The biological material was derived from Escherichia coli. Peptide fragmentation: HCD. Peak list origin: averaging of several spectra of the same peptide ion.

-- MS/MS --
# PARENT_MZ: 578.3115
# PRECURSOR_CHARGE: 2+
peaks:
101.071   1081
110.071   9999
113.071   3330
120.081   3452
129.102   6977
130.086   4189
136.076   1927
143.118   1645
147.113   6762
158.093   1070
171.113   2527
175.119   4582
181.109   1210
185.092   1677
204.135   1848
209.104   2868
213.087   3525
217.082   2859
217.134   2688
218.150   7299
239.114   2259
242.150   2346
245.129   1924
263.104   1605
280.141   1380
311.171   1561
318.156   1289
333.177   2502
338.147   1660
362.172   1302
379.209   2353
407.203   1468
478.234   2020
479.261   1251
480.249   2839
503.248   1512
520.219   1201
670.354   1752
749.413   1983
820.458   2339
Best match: PTHAAVVFDAK
Estimated confidence: 99%
Could also be: n/a
Modifications: none
Elemental formula: C53H82N14O15
Matched intensity: 67%
Bond coverage: 8 of 10
What each peak is:
110.071: imm H
218.150: y2
129.102: y1-18
147.113: y1
130.086: y1-17
120.081: imm F
209.104: internal HA
480.249: y4
171.113: a2
333.177: y3
379.209: a4
242.150: internal AAV
820.458: y8
239.114: internal TH
478.234: b5
749.413: y7
263.104: internal FD
407.203: b4
280.141: internal HAA
362.172: internal VFD
318.156: b3-18
479.261: y9^2+
181.109: internal HA-28